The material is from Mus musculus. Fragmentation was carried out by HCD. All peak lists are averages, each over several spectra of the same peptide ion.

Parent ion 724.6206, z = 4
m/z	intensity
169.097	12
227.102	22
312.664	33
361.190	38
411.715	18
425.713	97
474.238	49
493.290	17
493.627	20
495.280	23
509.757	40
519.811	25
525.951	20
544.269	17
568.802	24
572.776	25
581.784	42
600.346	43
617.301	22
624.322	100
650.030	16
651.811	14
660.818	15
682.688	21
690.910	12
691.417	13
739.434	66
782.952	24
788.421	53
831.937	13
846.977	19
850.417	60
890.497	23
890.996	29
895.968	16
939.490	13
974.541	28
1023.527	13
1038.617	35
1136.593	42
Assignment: (itraq4)-VNHEPEPASGASPGATIPK(itraq4)S(ph)PSQLR (0.98)
Mods: an iTRAQ 4-plex tag on the N-terminus, an iTRAQ 4-plex tag on K19 and phosphorylation on S20 | Molecular formula: C116[13C]6H200N35[15N]2O42P | Share of listed intensity explained: 94% | Bonds covered: 12 of 24 | Species: Mus musculus | Order taken from the database: V1-H3, P13-I17, P18-S20, P21-R25
Peak annotations: 169.10 = int PA, 227.10 = int EP, 312.66 = b_4++, 361.19 = b_5++, 425.71 = b_6++, 474.24 = b_7++, 495.28 = b_3, 509.76 = b_8++, 519.81 = y_8-H3PO4++, 525.95 = y_13+++, 544.27 = b_9-H2O++, 568.80 = y_8++, 572.78 = b_10-H2O++, 581.78 = b_10++, 600.35 = y_5, 617.30 = b_11++, 624.32 = b_4, 651.81 = b_12-H2O++, 660.82 = b_12++, 682.69 = y_19+++, 690.91 = y_12-H3PO4++, 691.42 = y_12-H3PO4++ iso1, 739.43 = y_13-H3PO4++, 782.95 = y_14-H3PO4++, 788.42 = y_13++, 831.94 = y_14++, 846.98 = y_16-H3PO4++, 850.42 = b_6, 890.50 = y_17-H3PO4++, 891.00 = y_17-H3PO4++ iso1, 895.97 = y_16++, 939.49 = y_17++, 974.54 = y_19-H3PO4++, 1023.53 = y_19++, 1038.62 = y_8-H3PO4, 1136.59 = y_8